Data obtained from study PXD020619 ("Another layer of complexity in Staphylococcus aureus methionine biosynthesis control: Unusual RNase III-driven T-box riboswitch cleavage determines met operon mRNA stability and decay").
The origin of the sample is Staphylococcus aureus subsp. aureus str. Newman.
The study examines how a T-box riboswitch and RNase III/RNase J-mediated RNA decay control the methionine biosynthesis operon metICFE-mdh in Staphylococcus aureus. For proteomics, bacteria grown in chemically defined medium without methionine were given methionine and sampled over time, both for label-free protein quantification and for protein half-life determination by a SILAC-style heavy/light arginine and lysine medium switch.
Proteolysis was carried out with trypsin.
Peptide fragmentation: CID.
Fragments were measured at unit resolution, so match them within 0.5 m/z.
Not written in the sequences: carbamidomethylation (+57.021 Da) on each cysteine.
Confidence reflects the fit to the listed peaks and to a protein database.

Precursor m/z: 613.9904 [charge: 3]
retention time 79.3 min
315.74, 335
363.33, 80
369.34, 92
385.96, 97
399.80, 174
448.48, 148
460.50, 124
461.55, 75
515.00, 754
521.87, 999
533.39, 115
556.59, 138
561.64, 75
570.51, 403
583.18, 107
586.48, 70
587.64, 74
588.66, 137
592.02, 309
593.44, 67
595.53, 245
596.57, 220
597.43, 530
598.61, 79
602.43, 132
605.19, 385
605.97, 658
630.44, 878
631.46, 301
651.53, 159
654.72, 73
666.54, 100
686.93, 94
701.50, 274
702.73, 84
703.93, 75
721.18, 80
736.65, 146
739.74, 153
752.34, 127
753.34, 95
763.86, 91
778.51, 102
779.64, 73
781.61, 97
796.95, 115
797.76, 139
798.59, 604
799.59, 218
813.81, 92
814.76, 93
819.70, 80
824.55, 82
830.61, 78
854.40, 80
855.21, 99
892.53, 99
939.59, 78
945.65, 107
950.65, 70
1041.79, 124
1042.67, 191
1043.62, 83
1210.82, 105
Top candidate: LVRPANFPDEAPGIGMR (99%)
Bond coverage: 10 of 16
Protein: Uncharacterized protein (NWMN_1197, A0A0H3K7U2)
Precursor neutral mass: 1838.949 Da
Order taken from the database: L1-V2, P4-N6, G13-I14, G15-R17
Peaks accounted for:
315.74, 335 (y6++)
363.33, 80 (y3)
369.34, 92 (b3)
385.96, 97 (?)
399.80, 174 (b7++)
448.48, 148 (b8++ or b4-H2O)
460.50, 124 (?)
461.55, 75 (?)
515.00, 754 (?)
521.87, 999 (y10++)
533.39, 115 (y5)
556.59, 138 (?)
561.64, 75 (b10-H2O++)
570.51, 403 (b10++)
583.18, 107 (?)
586.48, 70 (y11-H2O++)
587.64, 74 (?)
588.66, 137 (?)
592.02, 309 (?)
593.44, 67 (?)
595.53, 245 (y11++)
596.57, 220 (?)
597.43, 530 (?)
598.61, 79 (?)
602.43, 132 (?)
605.19, 385 (?)
605.97, 658 (b11++)
630.44, 878 (y6)
631.46, 301 (y6 13C)
651.53, 159 (b6)
654.72, 73 (b12++)
666.54, 100 (?)
686.93, 94 (?)
701.50, 274 (y7)
702.73, 84 (?)
703.93, 75 (?)
721.18, 80 (?)
736.65, 146 (y14++)
739.74, 153 (b14++)
752.34, 127 (?)
753.34, 95 (?)
763.86, 91 (?)
778.51, 102 (?)
779.64, 73 (?)
781.61, 97 (b7-NH3)
796.95, 115 (?)
797.76, 139 (?)
798.59, 604 (b7)
799.59, 218 (b7 13C)
813.81, 92 (?)
814.76, 93 (y15++)
819.70, 80 (?)
824.55, 82 (b16-H2O++)
830.61, 78 (y8)
854.40, 80 (?)
855.21, 99 (y16-H2O++)
892.53, 99 (?)
939.59, 78 (?)
945.65, 107 (y9)
950.65, 70 (?)
1041.79, 124 (?)
1042.67, 191 (y10)
1043.62, 83 (y10 13C)
1210.82, 105 (b11)